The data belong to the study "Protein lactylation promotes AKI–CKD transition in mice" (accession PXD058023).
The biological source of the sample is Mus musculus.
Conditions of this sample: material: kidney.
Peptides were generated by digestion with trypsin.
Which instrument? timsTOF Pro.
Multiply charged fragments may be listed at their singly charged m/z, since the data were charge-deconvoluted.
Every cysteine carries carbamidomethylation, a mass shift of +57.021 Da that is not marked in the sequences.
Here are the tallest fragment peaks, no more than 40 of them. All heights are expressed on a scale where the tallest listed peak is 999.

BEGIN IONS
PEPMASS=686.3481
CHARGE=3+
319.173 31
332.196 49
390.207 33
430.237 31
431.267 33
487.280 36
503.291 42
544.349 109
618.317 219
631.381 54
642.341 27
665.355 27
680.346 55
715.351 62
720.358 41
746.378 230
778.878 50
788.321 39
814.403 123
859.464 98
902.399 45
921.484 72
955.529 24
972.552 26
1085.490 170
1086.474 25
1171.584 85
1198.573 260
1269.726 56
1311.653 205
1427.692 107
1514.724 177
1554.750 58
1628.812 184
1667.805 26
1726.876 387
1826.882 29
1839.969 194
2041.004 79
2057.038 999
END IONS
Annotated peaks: y3 = 319.173; y4 = 390.207; y5 = 503.291; y6 = 618.317; y7 = 746.378; y8 = 859.464; y8(2+) = 430.237; y9 = 972.552; y11 = 1269.726; b7 = 788.321; b9 = 1085.490; b10 = 1198.573; b11 = 1311.653; b12(2+) = 720.358; b13 = 1554.750; b14 = 1667.805; y9-NH3 = 955.529; precursor-H2O(3+) = 680.346; precursor = 2057.038
Putative IDs:
  YDHLGDSPK(+72.02)ILQDIASGR (0.40)